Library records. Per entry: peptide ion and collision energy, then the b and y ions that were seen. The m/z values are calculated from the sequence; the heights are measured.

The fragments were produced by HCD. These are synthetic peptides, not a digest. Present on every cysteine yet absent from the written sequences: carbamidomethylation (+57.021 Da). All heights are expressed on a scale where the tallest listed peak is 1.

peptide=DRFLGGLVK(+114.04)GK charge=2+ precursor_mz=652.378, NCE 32
147.113:0.21[y1] 204.134:0.69[y2] 272.135:0.07[b2] 446.272:0.75[y3] 532.288:0.10[b4] 545.341:0.14[y4] 550.814:0.08[b9++] 579.325:0.04[b10++]
589.309:0.07[b5] 594.864:0.84[y10++] 646.331:0.11[b6] 715.446:0.13[y6] 759.415:0.47[b7] 772.468:0.25[y7] 858.483:1.00[b8] 885.552:0.08[y8]
1032.620:0.14[y9] 1100.621:0.62[b9] 1157.643:0.24[b10]

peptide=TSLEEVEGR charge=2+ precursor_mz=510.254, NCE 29
175.119:0.02[y1] 189.087:0.34[b2] 232.140:0.14[y2] 302.171:0.07[b3] 361.183:0.17[y3] 416.214:0.14[y7++] 431.214:0.06[b4] 460.251:0.31[y4]
589.294:0.69[y5] 718.337:1.00[y6] 831.421:0.57[y7] 918.453:0.12[y8]

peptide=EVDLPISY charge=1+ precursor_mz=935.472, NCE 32
182.081:0.05[y1] 229.118:0.13[b2] 269.113:0.43[y2] 344.145:0.70[b3] 382.197:0.07[y3] 457.229:0.11[b4] 479.250:1.00[y4] 554.282:0.25[b5]
592.334:0.10[y5]

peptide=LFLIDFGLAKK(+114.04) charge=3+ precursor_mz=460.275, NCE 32
261.156:1.00[y1] 287.190:0.03[y4++] 374.244:0.13[b3] 389.251:0.34[y2] 460.288:0.46[y3] 487.328:0.01[b4] 573.372:0.31[y4] 602.355:0.04[b5]
630.393:0.47[y5] 777.462:0.30[y6] 806.445:0.01[b7] 892.489:0.57[y7] 1005.573:0.13[y8]

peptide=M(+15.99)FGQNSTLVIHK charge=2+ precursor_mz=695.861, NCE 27
147.113:0.29[y1] 284.172:0.76[y2] 295.111:0.61[b2] 352.133:0.34[b3] 397.256:0.39[y3] 480.191:0.24[b4] 496.324:0.24[y4] 548.809:0.17[y10++]
594.234:0.15[b5] 609.408:0.20[y5] 622.343:0.12[y11++] 622.808:0.12[b11++] 710.456:0.17[y6] 797.488:0.37[y7] 895.398:0.07[b8] 911.531:0.49[y8]
994.466:0.12[b9] 1039.589:0.17[y9] 1096.611:1.00[y10] 1107.550:0.12[b10] 1243.679:0.15[y11] 1244.609:0.10[b11]

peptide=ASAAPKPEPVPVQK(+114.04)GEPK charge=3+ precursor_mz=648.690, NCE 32
147.113:0.03[y1] 159.076:0.10[b2] 230.114:0.09[b3] 244.166:0.25[y2] 301.151:0.14[b4] 373.208:0.01[y3] 376.701:0.05[b8++] 398.203:0.01[b5]
425.227:0.10[b9++] 430.230:0.09[y4] 498.777:0.61[y8++] 523.287:0.06[b11++] 526.298:0.02[b6] 596.838:0.02[y10++] 623.351:0.02[b7] 672.367:0.14[y5]
709.886:0.05[y12++] 752.394:0.66[b8] 773.933:0.02[y13++] 800.426:0.24[y6] 822.459:0.06[y14++] 849.446:0.05[b9] 857.978:0.02[y15++] 893.497:0.02[y16++]
899.495:0.16[y7] 937.013:0.01[y17++] 948.515:0.35[b10] 996.547:1.00[y8] 1095.616:0.02[y9] 1144.636:0.01[b12] 1192.668:0.04[y10] 1418.764:0.05[y12]

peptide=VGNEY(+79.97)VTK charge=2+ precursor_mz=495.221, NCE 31
147.113:0.08[y1] 157.097:0.17[b2] 248.160:0.12[y2] 271.140:0.05[b3] 347.229:0.07[y3] 417.176:0.05[y6++] 445.686:0.03[y7++] 590.259:0.20[y4]
643.212:0.07[b5] 719.301:0.16[y5] 833.344:0.27[y6] 890.366:1.00[y7]

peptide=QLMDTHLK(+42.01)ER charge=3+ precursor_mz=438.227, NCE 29
175.119:0.15[y1] 294.179:0.02[y4++] 304.162:0.13[y2] 362.709:0.68[y5++] 413.233:0.82[y6++] 420.208:0.16[b7++] 470.746:0.71[y7++] 474.267:0.57[y3]
536.266:0.86[y8++] 587.351:1.00[y4] 592.808:0.05[y9++] 724.410:0.17[y5] 825.458:0.06[y6] 940.485:0.08[y7]

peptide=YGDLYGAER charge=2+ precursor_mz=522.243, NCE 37
175.119:0.34[y1] 221.092:0.28[b2] 304.162:0.04[y2] 336.119:0.84[b3] 375.199:0.06[y3] 432.220:0.72[y4] 449.203:0.04[b4] 595.283:1.00[y5]
708.367:0.55[y6] 823.394:0.38[y7] 880.416:0.72[y8]

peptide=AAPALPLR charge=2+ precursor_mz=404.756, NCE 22
143.081:0.03[b2] 333.719:1.00[y6++] 369.237:0.01[y7++] 385.256:0.06[y3] 498.340:0.05[y4] 569.377:0.05[y5] 666.430:0.10[y6]